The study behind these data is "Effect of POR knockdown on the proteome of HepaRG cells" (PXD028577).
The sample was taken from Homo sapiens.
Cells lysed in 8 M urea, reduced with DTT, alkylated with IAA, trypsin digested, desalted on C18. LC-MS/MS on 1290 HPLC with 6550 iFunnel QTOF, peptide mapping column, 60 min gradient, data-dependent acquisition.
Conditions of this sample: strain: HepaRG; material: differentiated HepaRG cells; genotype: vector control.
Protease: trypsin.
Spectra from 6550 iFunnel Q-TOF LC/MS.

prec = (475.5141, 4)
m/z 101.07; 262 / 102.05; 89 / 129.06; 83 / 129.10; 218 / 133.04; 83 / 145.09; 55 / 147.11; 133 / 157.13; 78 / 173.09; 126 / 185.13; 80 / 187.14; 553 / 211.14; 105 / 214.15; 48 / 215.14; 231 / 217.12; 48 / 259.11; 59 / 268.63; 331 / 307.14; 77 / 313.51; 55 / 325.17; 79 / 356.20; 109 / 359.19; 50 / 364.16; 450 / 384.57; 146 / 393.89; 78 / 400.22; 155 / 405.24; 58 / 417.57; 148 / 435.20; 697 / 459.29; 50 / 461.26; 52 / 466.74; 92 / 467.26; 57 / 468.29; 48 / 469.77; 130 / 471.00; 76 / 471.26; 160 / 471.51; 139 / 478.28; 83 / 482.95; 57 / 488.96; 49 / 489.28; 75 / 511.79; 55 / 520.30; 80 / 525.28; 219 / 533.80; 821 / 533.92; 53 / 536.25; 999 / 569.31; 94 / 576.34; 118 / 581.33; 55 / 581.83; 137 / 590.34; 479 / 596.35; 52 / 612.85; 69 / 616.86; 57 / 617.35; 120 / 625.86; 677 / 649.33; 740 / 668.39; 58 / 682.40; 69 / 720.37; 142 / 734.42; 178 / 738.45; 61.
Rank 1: KGDVKPLAEQIAITAGC(cam)K (almost certain)
Molecular formula: C82H143N23O26S; Monoisotopic mass: 1898.0295 Da; Precursor error: -1.2 ppm; Matched intensity: 85%; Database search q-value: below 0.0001; Organism: Homo sapiens; Measured neutral mass: 1898.027 Da
Fragment matches: 147.11 = y1; 307.14 = y2; 364.16 = y3; 435.20 = y4; 536.25 = y5; 268.63 = y5(2+); 649.33 = y6; 325.17 = y6(2+); 720.37 = y7; 400.22 = b4; 738.45 = b7; 405.24 = b8(2+); 469.77 = b9(2+); 313.51 = b9(3+); 533.80 = b10(2+); 356.20 = b10(3+); 590.34 = b11(2+); 393.89 = b11(3+); 625.86 = b12(2+); 417.57 = b12(3+); 682.40 = b13(2+); 488.96 = b14(3+); 129.10 = y1-H2O; 525.28 = b10-NH3(2+); 581.33 = b11-H2O(2+); 581.83 = b11-NH3(2+); 616.86 = b12-H2O(2+); 617.35 = b12-NH3(2+); 471.00 = precursor-H2O(4+); 471.26 = precursor-NH3(4+); 129.06 = internal AG; 157.13 = internal LA-CO; 173.09 = internal TA; 185.13 = internal LA; 187.14 = internal IT-CO; 211.14 = internal PL; 215.14 = internal IT; 101.07 = immonium Q; 102.05 = immonium E; 133.04 = immonium C(cam); 471.51 = precursor-NH3(4+) iso1